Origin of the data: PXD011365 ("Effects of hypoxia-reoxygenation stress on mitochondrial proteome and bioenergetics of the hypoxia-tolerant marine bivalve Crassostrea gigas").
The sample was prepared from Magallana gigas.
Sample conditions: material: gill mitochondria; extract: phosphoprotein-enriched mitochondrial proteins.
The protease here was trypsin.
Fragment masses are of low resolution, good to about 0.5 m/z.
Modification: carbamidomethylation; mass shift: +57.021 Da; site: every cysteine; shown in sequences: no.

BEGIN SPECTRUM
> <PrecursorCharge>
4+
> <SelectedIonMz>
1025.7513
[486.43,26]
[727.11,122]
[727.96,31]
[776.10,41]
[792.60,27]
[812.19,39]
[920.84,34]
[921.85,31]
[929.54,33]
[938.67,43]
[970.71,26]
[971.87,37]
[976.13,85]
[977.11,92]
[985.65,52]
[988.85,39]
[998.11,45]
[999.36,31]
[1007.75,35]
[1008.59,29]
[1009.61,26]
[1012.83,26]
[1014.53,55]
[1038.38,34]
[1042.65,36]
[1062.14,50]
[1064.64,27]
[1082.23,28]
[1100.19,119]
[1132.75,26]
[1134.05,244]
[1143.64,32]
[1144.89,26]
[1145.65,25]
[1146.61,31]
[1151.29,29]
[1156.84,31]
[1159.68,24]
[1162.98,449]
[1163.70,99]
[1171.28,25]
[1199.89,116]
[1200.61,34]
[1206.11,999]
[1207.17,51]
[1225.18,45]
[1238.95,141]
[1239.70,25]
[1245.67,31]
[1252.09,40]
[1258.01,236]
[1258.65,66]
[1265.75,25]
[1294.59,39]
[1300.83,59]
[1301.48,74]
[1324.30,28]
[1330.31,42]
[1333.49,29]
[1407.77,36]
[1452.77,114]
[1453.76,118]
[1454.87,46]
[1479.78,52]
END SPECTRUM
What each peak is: 929.54 [y8], 1452.77 [y13], 977.11 [y27³⁺], 1100.19 [y31³⁺], 1134.05 [y32³⁺ +T], 1238.95 [y35³⁺ +VES], 1258.01 [y36³⁺ +G], 486.43 [b5], 1239.70 [b24²⁺], 727.11 [y13²⁺ or y20-H2O³⁺], 1162.98 [y21²⁺ or y33³⁺], 1453.76 [y13 isotope]
Assignment: LSEGVESTNAALDTSDADKLLESMAVPELAIHSVIADCK - 99%
Elemental formula: C173H287N45O65S2
Precursor mass error: -5.3 ppm
Explained intensity: 36%
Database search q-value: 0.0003
Observed mass: 4098.976 Da